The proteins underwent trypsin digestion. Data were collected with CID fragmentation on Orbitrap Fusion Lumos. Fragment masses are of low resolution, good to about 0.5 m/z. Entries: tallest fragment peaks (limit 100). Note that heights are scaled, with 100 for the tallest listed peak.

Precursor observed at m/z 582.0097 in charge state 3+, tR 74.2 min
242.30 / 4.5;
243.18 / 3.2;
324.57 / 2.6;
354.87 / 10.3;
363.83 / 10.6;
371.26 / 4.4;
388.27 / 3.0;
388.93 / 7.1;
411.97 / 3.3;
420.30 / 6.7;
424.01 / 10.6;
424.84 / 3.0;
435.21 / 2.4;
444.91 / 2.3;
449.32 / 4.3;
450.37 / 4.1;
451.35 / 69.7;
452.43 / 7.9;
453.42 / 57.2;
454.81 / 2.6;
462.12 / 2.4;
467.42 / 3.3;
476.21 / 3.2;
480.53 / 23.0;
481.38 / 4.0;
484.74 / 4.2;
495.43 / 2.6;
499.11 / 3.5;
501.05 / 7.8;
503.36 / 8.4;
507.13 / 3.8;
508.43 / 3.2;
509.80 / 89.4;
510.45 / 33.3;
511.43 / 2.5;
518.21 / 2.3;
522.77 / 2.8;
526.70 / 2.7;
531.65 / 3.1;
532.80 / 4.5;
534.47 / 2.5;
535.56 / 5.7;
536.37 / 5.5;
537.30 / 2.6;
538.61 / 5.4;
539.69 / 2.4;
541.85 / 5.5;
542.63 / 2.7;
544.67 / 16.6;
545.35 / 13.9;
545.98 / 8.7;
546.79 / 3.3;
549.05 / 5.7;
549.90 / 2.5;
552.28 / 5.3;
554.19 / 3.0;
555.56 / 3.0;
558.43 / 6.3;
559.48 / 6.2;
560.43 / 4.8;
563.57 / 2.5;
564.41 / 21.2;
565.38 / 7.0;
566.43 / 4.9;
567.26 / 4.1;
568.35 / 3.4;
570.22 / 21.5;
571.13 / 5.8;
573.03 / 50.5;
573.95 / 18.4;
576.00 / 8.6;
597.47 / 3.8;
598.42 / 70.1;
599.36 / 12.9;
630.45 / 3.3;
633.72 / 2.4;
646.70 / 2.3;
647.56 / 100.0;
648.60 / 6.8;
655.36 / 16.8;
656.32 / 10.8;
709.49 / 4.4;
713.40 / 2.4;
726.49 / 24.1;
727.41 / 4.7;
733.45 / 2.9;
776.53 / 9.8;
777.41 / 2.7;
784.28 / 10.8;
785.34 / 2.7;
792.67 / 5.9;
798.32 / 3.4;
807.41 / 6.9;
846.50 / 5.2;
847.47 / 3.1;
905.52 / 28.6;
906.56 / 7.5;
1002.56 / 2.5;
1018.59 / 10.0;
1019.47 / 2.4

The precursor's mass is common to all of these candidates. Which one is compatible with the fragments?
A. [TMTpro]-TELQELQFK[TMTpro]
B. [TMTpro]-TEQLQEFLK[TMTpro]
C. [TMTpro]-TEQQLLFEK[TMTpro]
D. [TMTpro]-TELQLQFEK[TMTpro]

Answer: A

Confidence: secure
Assignments: y1 = 451.35, y2 = 598.42, y3 = 726.49, y3++ = 363.83, b4 = 776.53, b5 = 905.52, b5++ = 453.42, b6 = 1018.59, b6++ = 509.80, b8++ = 647.56, b3-H2O = 630.45, prec-H2O+++ = 576.00, y1 M+1 = 452.43, y2 M+1 = 599.36, y3 M+1 = 727.41, b4 M+1 = 777.41, b5 M+1 = 906.56, b6 M+1 = 1019.47